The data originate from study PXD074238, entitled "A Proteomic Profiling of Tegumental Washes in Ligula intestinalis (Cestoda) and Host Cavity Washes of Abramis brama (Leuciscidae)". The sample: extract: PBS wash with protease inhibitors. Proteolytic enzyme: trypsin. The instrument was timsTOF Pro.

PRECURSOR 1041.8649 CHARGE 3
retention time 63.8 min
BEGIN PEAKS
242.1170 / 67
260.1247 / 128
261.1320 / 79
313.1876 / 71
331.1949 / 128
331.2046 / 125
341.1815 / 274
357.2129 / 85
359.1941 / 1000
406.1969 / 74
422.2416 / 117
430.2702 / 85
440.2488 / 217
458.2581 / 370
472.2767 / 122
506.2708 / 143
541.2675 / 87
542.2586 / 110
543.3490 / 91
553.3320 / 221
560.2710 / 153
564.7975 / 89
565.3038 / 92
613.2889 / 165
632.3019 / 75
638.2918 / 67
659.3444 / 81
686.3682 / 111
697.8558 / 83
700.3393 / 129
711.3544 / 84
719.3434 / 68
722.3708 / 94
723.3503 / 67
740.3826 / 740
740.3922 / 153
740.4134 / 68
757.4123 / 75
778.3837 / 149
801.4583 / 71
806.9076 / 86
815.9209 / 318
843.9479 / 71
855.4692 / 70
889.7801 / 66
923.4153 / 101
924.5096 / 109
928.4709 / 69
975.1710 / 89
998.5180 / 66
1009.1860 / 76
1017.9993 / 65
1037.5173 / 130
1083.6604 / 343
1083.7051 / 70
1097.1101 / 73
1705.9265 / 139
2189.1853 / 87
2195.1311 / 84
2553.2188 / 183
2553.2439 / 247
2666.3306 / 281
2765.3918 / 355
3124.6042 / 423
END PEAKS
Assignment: TTGVVLDAGDGVTHAVPIYEGFAIPHSIMR (0.90)
Elemental formula: C140H219N37O42S
Calculated monoisotopic mass: 3122.5859 Da
Mass error: -4.2 ppm
Bond coverage: 13 of 29
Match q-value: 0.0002
Interpreted peaks:
242.1170	b3-H2O+
260.1247	b3+
331.1949	a4+
341.1815	b4-H2O+
357.2129	int(TGVV)
359.1941	b4+
406.1969	int(IYE)
440.2488	b5-H2O+
458.2581	b5+
506.2708	y4+
553.3320	b6-H2O+
560.2710	int(PIYEG)
564.7975	y10++
565.3038	y10++ isotope
686.3682	b7+
697.8558	b15++
722.3708	y6-H2O+
723.3503	y6-NH3+
740.3826	y6+
757.4123	b8+
806.9076	y14-H2O++
815.9209	y14++
924.5096	y8+
998.5180	b20++
1017.9993	b21-H2O++
2195.1311	y20+
2553.2439	y24+
2666.3306	y25+
2765.3918	y26+